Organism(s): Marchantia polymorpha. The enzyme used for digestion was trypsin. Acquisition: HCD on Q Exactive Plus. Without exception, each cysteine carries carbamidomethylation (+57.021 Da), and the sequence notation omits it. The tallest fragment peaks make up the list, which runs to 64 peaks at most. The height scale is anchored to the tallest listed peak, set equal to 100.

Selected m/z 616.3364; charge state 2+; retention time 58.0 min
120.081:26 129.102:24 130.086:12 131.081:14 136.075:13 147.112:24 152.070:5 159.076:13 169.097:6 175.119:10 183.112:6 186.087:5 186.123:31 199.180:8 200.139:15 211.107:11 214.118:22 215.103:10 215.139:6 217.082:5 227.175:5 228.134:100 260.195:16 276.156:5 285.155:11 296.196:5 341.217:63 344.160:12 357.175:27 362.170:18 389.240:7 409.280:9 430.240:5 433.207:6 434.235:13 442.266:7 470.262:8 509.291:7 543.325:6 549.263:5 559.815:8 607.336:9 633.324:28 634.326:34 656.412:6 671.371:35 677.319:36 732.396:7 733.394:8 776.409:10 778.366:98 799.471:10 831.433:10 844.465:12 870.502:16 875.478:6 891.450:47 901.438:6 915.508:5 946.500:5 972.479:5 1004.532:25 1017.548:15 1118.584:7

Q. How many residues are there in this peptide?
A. 12 residues in total.

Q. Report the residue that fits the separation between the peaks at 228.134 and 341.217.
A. The observed gap, 113.083, agrees with the residue mass of leucine or isoleucine (L/I), 113.084.

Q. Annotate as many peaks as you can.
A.
mz,ion
175.12,y(1)
434.24,y(4)
549.26,y(5)
677.32,y(7)
778.37,y(8)
891.45,y(9)
1004.53,y(10)
1118.58,y(11)
228.13,b(2)
341.22,b(3)
211.11,b(2)-NH3
200.14,a(2)
131.08,TG-CO internal
159.08,TG internal
199.18,LI-CO internal
215.14,IT internal
227.18,LI internal
442.27,NLIT internal

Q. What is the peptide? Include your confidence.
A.
1) INLITGADATSR: high